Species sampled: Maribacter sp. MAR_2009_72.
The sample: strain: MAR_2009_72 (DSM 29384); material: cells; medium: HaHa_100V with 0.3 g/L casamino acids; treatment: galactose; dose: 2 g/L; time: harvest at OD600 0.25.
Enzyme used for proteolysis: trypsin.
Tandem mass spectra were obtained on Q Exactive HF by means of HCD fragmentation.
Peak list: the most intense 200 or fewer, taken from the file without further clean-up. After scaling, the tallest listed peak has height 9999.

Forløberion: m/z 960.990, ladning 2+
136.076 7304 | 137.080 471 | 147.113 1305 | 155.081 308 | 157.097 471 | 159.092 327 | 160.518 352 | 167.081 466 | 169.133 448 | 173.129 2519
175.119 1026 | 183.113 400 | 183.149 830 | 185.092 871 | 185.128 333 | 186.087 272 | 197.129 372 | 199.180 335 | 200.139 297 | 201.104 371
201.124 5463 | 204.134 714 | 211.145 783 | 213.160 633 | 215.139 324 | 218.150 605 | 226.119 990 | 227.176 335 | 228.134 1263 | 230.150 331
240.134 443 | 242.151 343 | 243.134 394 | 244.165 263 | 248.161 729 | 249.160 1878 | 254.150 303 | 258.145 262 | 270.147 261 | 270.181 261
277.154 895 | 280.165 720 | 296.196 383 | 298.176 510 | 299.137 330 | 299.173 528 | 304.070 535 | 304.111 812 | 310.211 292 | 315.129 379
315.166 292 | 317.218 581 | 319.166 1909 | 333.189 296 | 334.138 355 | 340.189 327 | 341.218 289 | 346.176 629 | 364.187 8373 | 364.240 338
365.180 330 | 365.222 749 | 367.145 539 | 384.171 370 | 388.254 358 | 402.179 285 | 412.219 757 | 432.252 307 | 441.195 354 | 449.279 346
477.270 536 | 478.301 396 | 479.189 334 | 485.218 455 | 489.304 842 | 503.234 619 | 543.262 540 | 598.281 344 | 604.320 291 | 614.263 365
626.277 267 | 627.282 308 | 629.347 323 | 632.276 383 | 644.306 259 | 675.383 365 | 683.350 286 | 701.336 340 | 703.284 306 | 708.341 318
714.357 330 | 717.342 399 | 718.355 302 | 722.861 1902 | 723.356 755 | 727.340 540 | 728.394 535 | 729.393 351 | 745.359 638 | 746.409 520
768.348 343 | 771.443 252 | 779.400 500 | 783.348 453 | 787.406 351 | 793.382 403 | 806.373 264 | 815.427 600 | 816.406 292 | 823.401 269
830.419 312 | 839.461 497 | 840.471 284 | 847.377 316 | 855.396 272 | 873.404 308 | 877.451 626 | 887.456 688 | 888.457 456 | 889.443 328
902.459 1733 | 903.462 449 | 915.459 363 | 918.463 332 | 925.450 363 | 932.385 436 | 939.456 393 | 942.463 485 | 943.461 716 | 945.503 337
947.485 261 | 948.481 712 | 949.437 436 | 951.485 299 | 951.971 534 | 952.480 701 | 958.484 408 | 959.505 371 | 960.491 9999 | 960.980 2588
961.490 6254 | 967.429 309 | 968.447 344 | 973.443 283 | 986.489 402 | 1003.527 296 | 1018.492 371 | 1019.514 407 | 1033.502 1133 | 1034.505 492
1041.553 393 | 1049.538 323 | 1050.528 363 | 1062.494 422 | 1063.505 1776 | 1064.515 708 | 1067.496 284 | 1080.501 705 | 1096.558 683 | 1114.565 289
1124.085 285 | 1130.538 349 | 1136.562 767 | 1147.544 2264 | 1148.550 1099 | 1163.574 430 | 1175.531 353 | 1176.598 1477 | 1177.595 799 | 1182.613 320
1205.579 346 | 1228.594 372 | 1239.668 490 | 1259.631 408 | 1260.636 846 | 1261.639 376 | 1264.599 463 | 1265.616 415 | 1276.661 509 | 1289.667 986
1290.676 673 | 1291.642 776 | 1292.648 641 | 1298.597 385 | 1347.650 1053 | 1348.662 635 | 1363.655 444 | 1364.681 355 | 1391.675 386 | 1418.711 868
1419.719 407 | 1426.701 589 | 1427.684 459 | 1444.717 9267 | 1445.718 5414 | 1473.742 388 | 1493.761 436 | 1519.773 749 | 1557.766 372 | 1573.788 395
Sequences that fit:
1. SIFLP[+15.9949]SINMSSSYIFAK: 90%
2. SIFLPSINM[+15.9949]SSSYIFAK: 10%
The peaks do not settle the modification site.
Mods: oxidation on P5
Share of listed intensity explained: 27%
Residues the ladder does not order: S1-I2, L4-P5, S12-Y13
Peak identities for the first candidate: y(1) 147.113, y(2) 218.150, y(3) 365.222, y(4) 478.301, y(6) 728.394, y(7) 815.427, y(8) 902.459, y(9) 1033.502, y(10) 1147.544, y(11) 1260.636, y(12) 1347.650, y(14) 1573.788, y(14) 2+ 787.406, b(2) 201.124, b(9) 1019.514, y(2)-H2O 200.139, y(10)-NH3 1130.538, b(2)-H2O 183.113, a(2) 173.129, precursor-H2O 2+ 951.971, precursor-NH3 2+ 952.480, int(SIN) 315.166, int(SYI-H2O) 346.176, int(SYI) 364.187, immonium Y 136.076, immonium Y iso1 137.080, y(6) iso1 729.393, y(8) iso1 903.462, y(9) iso1 1034.505, y(10) iso1 1148.550, y(11) iso1 1261.639, y(12) iso1 1348.662